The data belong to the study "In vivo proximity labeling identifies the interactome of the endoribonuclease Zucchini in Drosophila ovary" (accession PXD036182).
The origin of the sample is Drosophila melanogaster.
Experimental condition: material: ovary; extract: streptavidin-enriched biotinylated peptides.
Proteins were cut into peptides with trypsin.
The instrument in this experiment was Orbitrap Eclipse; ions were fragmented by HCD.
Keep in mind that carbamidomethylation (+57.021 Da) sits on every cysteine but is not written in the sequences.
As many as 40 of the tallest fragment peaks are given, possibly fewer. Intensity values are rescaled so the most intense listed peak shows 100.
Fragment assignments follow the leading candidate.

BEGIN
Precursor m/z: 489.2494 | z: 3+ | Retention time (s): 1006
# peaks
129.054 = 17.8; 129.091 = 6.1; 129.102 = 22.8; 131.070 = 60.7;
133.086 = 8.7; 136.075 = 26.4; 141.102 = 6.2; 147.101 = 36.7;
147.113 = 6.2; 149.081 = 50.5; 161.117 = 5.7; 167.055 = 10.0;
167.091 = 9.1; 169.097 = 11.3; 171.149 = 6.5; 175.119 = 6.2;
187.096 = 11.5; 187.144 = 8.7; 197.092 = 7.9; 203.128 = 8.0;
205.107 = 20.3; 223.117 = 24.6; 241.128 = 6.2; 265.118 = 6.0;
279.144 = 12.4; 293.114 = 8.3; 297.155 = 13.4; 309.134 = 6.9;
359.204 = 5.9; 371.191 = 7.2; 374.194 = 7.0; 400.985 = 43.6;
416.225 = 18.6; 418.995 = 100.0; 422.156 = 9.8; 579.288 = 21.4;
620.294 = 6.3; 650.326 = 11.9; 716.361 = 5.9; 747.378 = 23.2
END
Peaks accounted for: {"y1 +R": 175.119, "y3 +PS": 359.204, "y4 +G": 416.225, "y5 +Y": 579.288, "y6 +A": 650.326, "y7 +P": 747.378, "y7++": 374.194, "b5": 620.294, "a2": 171.149, "imm Y": 136.075}
Proposed peptide: VVYEEVPAYGPSR
Probability: 0.99
Runners-up: none close
PTMs: none; Calculated mass: 1464.7249 Da; Bond coverage: 7 of 12; Organism: Drosophila melanogaster; Precursor neutral mass: 1464.726 Da